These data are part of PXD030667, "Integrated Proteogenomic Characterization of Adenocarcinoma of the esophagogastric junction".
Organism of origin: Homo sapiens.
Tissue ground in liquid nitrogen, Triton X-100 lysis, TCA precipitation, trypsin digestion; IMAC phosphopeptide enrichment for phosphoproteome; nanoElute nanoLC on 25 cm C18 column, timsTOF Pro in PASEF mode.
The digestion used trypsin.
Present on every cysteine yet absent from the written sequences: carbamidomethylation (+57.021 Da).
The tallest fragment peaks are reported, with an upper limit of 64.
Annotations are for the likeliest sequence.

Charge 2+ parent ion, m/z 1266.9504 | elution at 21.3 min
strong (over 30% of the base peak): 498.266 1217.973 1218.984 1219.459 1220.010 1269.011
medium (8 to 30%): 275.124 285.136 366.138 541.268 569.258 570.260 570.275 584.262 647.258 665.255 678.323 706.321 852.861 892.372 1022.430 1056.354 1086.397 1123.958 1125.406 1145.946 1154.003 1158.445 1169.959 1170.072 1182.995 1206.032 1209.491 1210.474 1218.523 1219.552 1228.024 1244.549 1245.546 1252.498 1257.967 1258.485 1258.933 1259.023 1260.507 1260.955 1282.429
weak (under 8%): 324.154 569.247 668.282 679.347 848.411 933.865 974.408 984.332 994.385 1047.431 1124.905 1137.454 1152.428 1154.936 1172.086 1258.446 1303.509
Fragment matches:
285.14: b2
324.15: internal PPE
498.27: y4
541.27: a4
569.26: b4
647.26: y5-H2O
665.26: y5
678.32: a5
706.32: b5
892.37: b7
933.87: y16-H3PO4++
1124.91: y18++
1125.41: y18++ 13C
1217.97: precursor-H3PO4++
1257.97: precursor-H2O++
1258.45: precursor-NH3++
1282.43: y10
Top candidate: HFFHHADEDDEEEDDS(ph)PPER
Probability: 0.90
Monoisotopic mass: 2531.9139 Da
Error: -10.9 ppm
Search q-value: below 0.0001
From protein: Inositol hexakisphosphate and diphosphoinositol-pentakisphosphate kinase 2 (PPIP5K2, O43314)
Precursor neutral mass: 2531.886 Da
Residues the ladder does not order: H1-F2, F3-H4, A6-D7, E8-D10, E11-D15, P17-R20